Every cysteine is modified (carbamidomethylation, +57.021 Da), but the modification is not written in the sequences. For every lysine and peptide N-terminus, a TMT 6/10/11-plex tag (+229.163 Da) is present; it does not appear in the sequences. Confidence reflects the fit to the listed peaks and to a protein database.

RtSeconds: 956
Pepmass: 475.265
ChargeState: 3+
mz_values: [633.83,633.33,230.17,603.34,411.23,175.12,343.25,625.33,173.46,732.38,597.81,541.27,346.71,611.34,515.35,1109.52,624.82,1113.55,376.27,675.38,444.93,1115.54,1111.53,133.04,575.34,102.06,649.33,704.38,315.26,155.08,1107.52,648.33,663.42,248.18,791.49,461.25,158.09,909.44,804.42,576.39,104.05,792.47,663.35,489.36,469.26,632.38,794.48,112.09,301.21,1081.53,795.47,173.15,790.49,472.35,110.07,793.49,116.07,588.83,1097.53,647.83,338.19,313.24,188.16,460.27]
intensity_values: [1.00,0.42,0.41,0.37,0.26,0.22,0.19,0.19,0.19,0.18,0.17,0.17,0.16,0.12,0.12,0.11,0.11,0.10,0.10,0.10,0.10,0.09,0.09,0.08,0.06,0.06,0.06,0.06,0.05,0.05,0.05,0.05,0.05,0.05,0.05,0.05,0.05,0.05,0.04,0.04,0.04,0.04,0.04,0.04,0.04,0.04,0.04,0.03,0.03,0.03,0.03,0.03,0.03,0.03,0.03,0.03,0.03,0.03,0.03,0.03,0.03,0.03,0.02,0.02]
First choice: LMEECKR [fairly high, 95%]
PTMs: only the fixed ones
Monoisotopic mass: 1422.7729 Da
Share of listed intensity explained: 42%
From protein: Vesicle-associated membrane protein-associated protein A (VAPA, Q9P0L0)
Residues: 175-181
Fragment annotation: 175.12 [y(1)]; 346.71 [y(3)^2+]; 411.23 [y(4)^2+]; 1081.53 [y(6)]; 541.27 [y(6)^2+]; 343.25 [b(1)]; 603.34 [b(3)]; 732.38 [b(4)]; 158.09 [y(1)-17]; 515.35 [y(2)-17]; 675.38 [y(3)-17]; 338.19 [y(3)-17^2+]; 804.42 [y(4)-17]; 315.26 [a(1)]; 575.34 [a(3)]; 704.38 [a(4)]; 469.26 [parent-18^3+]; 102.06 [imm. E]; 104.05 [imm. M]; 112.09 [imm. R-17]; 133.04 [imm. C(cam)]; 230.17 [tag ion]

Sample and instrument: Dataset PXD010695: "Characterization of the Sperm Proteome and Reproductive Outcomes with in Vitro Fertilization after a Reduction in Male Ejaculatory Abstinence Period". The sample material stems from Homo sapiens. Conditions of this sample: material: sperm from semen; clinical group: normal. Digestion of the proteins employed trypsin. Tandem mass spectra were obtained on Orbitrap Fusion by means of HCD fragmentation.